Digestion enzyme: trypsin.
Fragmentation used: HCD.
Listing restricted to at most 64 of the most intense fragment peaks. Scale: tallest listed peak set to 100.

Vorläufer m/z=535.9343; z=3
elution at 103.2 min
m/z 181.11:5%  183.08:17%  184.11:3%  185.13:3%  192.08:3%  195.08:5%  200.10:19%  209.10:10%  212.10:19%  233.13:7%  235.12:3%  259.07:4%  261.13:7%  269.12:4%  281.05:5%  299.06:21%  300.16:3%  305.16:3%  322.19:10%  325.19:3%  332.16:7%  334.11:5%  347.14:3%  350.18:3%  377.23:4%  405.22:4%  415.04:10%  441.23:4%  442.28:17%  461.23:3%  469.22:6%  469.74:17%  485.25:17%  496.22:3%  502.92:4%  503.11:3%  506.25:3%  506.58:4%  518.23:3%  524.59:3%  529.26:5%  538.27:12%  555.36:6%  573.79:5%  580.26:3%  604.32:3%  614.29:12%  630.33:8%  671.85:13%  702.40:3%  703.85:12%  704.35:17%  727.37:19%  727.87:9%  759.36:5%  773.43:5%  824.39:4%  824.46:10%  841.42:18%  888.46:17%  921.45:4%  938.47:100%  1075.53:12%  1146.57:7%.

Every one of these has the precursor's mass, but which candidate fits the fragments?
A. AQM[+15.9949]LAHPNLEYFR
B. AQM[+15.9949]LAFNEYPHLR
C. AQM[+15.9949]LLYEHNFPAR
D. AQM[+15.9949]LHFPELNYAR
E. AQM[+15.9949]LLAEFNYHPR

AQM[+15.9949]LAHPNLEYFR, candidate A. b and y ions matched: 15 for A, 8 for B, 7 for C, 6 for D and 6 for E.

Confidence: high, 99%
Marked peaks: int AH-CO = 181.11 | b2-NH3 = 183.08 | int PN-CO = 184.11 | b2 = 200.10 | int AH = 209.10 | int PN = 212.10 | int M[+15.9949]L-CO = 233.13 | int HP = 235.12 | int M[+15.9949]L = 261.13 | y2-NH3 = 305.16 | y2 = 322.19 | int PNL = 325.19 | int M[+15.9949]LA = 332.16 | b3 = 347.14 | y7-NH3^2 = 461.23 | int M[+15.9949]LAH = 469.22 | y7^2 = 469.74 | y3 = 485.25 | y8-H2O^2 = 529.26 | y8^2 = 538.27 | y9^2 = 573.79 | b6-CH4SO = 604.32 | y4 = 614.29 | y10^2 = 630.33 | y11-CH4SO^2 = 671.85 | y11^2 = 703.85 | y11^2 isotope = 704.35 | y5 = 727.37 | y12-NH3^2 = 759.36 | y6-NH3 = 824.39 | y6 = 841.42 | y7-NH3 = 921.45 | y7 = 938.47 | y8 = 1075.53 | y9 = 1146.57
Probable co-eluting peptide: AIDAM[+15.9949]IPIGR, charge 2, m/z 536.80; its peaks: b2 = 185.13 | b3 = 300.16 | y4 = 442.28 | b5 = 518.23 | y5 = 555.36 | y6 = 702.40 | y7 = 773.43 | y8 = 888.46